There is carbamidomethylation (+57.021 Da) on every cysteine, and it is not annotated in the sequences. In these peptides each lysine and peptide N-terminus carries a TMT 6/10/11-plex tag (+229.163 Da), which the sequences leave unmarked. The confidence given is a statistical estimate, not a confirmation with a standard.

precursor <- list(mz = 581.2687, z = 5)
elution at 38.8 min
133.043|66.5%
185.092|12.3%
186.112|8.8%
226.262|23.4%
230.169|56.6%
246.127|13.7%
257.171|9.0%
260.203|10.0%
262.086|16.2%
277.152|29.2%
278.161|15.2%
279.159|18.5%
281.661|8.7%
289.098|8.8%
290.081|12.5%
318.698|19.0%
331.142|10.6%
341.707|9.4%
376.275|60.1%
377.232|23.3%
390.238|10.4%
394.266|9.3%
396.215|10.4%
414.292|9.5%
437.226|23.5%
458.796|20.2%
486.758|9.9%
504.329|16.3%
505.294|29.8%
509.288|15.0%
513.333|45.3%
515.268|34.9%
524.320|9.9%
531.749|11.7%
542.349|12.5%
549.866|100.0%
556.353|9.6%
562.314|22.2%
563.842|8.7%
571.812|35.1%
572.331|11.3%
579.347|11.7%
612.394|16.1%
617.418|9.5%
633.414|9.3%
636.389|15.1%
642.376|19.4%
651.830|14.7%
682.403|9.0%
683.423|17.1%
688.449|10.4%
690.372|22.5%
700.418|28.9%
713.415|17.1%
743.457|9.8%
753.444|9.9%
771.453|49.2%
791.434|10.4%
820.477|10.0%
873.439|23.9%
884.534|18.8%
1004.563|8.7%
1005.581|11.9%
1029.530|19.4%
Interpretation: FQGQTCEMCQTCLGVCAEHK
ID confidence: very strong
Mods: only the fixed ones; Calculated monoisotopic mass: 2901.3106 Da; Precursor mass error: -1.2 ppm; Intensity explained: 44%; Cleavages seen: 14 of 19; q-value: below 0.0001; Protein: Integrin beta-1 (ITGB1, P05556); Protein positions: 625-644; Species: Homo sapiens; Precursor neutral mass: 2901.307 Da
Ions assigned: 133.043 (immonium C(cam)) | 376.275 (y1) | 230.169 (tag ion) | 513.333 (y2) | 571.812 (y8²⁺) | 515.268 (y7²⁺) | 505.294 (b2) | 873.439 (y5) | 437.226 (y5²⁺) | 377.232 (b1) | 690.372 (b4) | 562.314 (b3) | 642.376 (y3) | 1029.530 (y7) | 713.415 (y4) | 651.830 (y9²⁺) | 331.142 (internal CLG) | 791.434 (b5) | 486.758 (y6²⁺) | 257.171 (y2²⁺)

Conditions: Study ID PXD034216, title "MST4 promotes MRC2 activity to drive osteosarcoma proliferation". The sample under study is from Homo sapiens. Recorded for this sample: strain: SaOS-2; material: osteosarcoma cells; tmt mix: MST4 overexpression and empty vector control, three replicates each. The peptides result from digestion with trypsin. Spectra were recorded on Orbitrap Fusion using HCD fragmentation.